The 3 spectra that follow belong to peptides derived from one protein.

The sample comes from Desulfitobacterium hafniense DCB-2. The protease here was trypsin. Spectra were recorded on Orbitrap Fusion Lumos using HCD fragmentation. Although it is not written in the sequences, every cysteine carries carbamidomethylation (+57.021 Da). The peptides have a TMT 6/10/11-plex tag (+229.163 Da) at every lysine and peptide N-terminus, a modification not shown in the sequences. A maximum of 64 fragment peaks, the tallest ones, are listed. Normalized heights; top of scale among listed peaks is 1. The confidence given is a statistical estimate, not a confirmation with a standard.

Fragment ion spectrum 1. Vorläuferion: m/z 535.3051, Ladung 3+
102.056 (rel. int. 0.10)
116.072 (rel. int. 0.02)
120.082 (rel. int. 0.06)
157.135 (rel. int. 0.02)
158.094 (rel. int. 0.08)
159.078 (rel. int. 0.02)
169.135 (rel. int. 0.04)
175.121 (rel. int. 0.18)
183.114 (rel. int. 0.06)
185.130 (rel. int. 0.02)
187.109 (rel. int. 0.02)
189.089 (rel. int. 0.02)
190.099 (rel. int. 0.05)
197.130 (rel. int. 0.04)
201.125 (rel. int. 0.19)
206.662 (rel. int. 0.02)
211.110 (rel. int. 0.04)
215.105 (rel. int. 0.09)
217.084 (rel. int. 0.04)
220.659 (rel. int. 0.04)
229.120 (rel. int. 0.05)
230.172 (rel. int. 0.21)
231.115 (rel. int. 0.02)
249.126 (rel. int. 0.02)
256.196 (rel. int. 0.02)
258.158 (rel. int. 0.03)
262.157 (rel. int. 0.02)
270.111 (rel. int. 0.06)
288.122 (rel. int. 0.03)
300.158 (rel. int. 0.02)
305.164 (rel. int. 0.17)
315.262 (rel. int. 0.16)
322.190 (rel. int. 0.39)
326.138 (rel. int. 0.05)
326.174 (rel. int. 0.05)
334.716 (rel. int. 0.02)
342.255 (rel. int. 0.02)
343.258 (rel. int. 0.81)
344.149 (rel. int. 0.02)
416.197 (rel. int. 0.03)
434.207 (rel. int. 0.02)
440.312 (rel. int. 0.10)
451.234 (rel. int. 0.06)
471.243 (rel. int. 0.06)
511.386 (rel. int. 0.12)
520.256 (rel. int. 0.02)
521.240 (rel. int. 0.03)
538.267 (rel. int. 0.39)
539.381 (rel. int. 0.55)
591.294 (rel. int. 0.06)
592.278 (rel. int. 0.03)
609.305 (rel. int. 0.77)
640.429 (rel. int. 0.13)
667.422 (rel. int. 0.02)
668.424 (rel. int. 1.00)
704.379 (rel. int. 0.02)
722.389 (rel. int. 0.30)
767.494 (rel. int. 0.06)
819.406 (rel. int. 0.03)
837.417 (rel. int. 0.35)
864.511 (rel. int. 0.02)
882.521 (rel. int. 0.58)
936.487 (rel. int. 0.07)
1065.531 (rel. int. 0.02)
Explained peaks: y1+ +R = 175.12, y2+ +F = 322.19, y3+ +E = 451.23, y4+ +S = 538.27, y5+ +A = 609.31, y6+ +I = 722.39, y7+ +D = 837.42, y8+ +V = 936.49, y9+ +E = 1065.53, b1+ +L = 343.26, b2+ +P = 440.31, b3+ +V = 539.38, b4+ +E = 668.42, b5+ +V = 767.49, b6+ +D = 882.52, y1-NH3+ = 158.09, y2-NH3+ = 305.16, y3-NH3+ = 434.21, y4-H2O+ = 520.26, y4-NH3+ = 521.24, y5-H2O+ = 591.29, y5-NH3+ = 592.28, y6-H2O+ = 704.38, y7-H2O+ = 819.41, b6-H2O+ = 864.51, a1+ = 315.26, a3+ = 511.39, a4+ = 640.43, IA-CO internal = 157.14, AS internal = 159.08, PV-CO internal = 169.14, IA internal = 185.13, VD-CO internal = 187.11, SE-CO internal = 189.09, PV internal = 197.13, VE-CO internal = 201.13, VE-H2O internal = 211.11, VD internal = 215.11, SE internal = 217.08, VE internal = 229.12, ASE-H2O internal = 270.11, ASE internal = 288.12, DIA internal = 300.16, EVD-H2O internal = 326.14, PVE internal = 326.17, EVD internal = 344.15, Imm-E = 102.06, Imm-F = 120.08, cleaved tag = 230.17
First choice: LPVEVDIASEFR
Probability correct: 0.99

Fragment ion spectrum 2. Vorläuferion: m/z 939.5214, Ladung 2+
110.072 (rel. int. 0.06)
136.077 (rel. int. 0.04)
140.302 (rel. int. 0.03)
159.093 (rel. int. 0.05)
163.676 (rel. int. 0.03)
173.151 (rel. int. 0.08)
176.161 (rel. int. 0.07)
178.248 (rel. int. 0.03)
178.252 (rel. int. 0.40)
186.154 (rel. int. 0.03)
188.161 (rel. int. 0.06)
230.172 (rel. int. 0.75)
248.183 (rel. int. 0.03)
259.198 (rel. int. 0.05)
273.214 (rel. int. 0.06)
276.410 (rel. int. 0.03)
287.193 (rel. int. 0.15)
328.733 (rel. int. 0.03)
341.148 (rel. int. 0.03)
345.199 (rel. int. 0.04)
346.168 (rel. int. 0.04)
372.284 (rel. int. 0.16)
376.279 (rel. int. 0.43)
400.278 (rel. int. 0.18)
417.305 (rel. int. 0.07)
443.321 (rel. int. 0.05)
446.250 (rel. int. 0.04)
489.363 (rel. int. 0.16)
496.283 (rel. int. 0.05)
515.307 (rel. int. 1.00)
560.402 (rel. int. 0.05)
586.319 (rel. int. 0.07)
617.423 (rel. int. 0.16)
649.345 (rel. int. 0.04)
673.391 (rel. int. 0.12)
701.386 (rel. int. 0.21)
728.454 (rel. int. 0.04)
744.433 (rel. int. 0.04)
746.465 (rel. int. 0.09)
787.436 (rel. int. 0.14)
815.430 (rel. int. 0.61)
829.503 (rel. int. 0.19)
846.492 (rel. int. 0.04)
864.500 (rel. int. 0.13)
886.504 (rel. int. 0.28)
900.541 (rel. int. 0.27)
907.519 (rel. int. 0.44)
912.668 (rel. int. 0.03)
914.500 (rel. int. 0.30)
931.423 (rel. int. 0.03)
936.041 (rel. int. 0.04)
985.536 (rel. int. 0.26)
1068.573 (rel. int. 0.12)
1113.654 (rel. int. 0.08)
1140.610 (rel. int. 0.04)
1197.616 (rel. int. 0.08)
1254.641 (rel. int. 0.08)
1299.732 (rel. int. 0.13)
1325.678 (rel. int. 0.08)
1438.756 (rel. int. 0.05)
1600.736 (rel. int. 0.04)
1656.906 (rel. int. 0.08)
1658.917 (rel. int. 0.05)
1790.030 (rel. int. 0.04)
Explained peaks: y1+ +K = 376.28, y2+ +L = 489.36, y3+ +A = 560.40, y4+ +G = 617.42, y5+ +E = 746.47, b1+ +G = 287.19, b2+ +L = 400.28, b3+ +D = 515.31, b4+ +W = 701.39, b5+ +N = 815.43, b6+ +V = 914.50, b7+ +A = 985.54, y5-H2O+ = 728.45, y6-CH4SO+ = 829.50, y7-CH4SO+ = 900.54, y9-CH4SO+ = 1113.65, y10-CH4SO+ = 1299.73, b8-CH4SO+ = 1068.57, b9-CH4SO+ = 1197.62, b10-CH4SO+ = 1254.64, b11-CH4SO+ = 1325.68, b12-CH4SO+ = 1438.76, a1+ = 259.20, a2+ = 372.28, a4+ = 673.39, a5+ = 787.44, a6+ = 886.50, precursor-CH4SO++ = 907.52, Imm-W = 159.09, cleaved tag = 230.17
First choice: GLDWNVAM[Oxidation]EGALK
Probability correct: 0.99

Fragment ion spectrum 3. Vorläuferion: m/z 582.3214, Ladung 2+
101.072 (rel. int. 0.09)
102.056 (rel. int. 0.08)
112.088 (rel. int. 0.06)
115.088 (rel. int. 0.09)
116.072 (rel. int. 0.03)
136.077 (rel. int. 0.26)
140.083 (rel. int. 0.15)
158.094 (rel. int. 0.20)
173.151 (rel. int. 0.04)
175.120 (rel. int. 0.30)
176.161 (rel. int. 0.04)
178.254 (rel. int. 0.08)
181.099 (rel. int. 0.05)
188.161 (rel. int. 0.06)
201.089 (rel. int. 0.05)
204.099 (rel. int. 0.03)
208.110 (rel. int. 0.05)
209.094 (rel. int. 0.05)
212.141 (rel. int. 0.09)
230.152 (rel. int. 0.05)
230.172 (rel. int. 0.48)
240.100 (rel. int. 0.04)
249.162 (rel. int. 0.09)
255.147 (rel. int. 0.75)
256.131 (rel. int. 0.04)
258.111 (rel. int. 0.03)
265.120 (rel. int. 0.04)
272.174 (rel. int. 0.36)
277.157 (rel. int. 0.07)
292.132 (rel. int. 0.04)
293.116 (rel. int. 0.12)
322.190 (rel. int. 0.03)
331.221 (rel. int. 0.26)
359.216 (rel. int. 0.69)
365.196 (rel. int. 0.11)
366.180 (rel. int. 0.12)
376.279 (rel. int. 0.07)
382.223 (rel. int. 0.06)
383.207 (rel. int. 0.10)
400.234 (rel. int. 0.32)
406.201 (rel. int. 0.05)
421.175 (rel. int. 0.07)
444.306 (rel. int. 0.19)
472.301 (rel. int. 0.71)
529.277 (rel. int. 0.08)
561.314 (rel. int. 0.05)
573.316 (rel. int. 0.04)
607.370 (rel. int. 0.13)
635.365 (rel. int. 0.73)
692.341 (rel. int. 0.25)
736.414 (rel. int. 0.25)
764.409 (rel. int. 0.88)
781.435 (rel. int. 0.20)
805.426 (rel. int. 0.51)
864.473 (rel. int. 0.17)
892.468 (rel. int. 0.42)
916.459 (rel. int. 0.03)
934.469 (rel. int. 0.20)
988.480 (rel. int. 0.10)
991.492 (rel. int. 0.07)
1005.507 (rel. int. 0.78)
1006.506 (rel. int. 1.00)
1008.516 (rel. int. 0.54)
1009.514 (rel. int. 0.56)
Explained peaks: y1+ +R = 175.12, y2+ +P = 272.17, y3+ +Q = 400.23, y4+ +E = 529.28, y5+ +Y = 692.34, y6+ +I = 805.43, b1+ +E = 359.22, b2+ +I = 472.30, b3+ +Y = 635.37, b4+ +E = 764.41, b5+ +Q = 892.47, y1-NH3+ = 158.09, y2-NH3+ = 255.15, y3-H2O+ = 382.22, y3-NH3+ = 383.21, a1+ = 331.22, a2+ = 444.31, a3+ = 607.37, a4+ = 736.41, a5+ = 864.47, precursor-H2O++ = 573.32, EQ-H2O internal = 240.10, IY-CO internal = 249.16, EQ internal = 258.11, YE-CO internal = 265.12, IY internal = 277.16, YE internal = 293.12, IYE internal = 406.20, YEQ internal = 421.18, Imm-Q = 101.07, Imm-E = 102.06, Imm-R-NH3 = 112.09, Imm-Y = 136.08, cleaved tag = 230.17
First choice: EIYEQPR
Probability correct: 0.99

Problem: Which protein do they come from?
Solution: Glutamine--fructose-6-phosphate aminotransferase [isomerizing] (glmS, B8FX13).

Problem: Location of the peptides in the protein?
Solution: EIYEQPR (255-261), LPVEVDIASEFR (319-330), GLDWNVAMEGALK (472-484).

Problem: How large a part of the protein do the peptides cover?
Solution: Out of 607 residues, 32; that is 5%.